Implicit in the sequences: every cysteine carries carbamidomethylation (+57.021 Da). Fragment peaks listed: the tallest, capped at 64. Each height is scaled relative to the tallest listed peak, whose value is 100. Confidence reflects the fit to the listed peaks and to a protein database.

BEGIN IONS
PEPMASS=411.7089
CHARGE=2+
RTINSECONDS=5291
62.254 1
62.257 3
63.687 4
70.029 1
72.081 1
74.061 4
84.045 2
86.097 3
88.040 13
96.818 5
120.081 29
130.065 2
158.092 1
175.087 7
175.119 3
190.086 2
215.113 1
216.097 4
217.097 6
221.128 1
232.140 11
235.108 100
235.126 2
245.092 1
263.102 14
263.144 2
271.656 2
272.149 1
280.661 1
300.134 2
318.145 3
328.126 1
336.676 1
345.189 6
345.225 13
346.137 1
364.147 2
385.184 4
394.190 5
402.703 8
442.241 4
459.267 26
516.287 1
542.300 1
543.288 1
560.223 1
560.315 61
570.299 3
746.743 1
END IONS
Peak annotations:
y1: 175.119
y2: 232.140
y3: 345.225
y4: 459.267
y5: 560.315
y5^2: 280.661
b2: 263.102
b3: 364.147
y1-NH3: 158.092
y2-NH3: 215.113
y4-NH3: 442.241
y5-H2O: 542.300
y5-NH3: 543.288
y5-H2O^2: 271.656
y5-NH3^2: 272.149
y6-H2O^2: 345.189
b2-H2O: 245.092
b3-H2O: 346.137
a1: 88.040
a2: 235.108
prec-H2O^2: 402.703
internal TN: 216.097
imm. T: 74.061
imm. L/I: 86.097
imm. F: 120.081
Rank 1: DFTNLGR (prob. 98%)
Modified residues: none; Chemical formula: C35H55N11O12; Theoretical neutral mass: 821.4032 Da; Mass error: +0.1 ppm; Explained intensity: 84%; Bond coverage: 5 of 6; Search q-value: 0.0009

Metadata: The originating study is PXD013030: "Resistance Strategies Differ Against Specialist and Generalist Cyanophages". Sample details: organism: Synechococcus; treatment: uninfected. The protein sample was treated with trypsin for digestion. Instrument: Q Exactive; fragmentation: HCD.